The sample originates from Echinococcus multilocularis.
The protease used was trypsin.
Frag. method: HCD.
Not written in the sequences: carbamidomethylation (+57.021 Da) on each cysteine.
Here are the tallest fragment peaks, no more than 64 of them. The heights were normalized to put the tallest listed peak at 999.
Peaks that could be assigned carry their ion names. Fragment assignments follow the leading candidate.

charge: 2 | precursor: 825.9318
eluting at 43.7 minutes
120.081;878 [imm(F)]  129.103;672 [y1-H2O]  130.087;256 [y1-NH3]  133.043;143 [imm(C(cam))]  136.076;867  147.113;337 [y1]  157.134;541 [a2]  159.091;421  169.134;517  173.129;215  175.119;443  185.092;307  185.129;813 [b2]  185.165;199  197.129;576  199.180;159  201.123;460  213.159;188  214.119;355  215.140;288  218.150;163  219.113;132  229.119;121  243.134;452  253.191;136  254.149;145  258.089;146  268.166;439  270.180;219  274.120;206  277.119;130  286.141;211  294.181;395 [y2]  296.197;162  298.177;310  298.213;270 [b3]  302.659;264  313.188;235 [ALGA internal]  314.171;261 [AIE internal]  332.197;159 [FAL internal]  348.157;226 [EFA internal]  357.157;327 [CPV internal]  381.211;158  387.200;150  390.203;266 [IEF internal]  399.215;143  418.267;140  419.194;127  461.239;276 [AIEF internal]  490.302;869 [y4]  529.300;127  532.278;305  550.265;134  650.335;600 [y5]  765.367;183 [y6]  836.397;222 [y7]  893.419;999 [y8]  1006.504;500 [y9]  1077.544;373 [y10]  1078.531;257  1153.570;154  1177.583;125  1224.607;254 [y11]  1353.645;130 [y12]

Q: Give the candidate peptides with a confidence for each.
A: LAIEFALGADCPVFK, very strong

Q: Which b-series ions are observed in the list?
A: b2 and b3.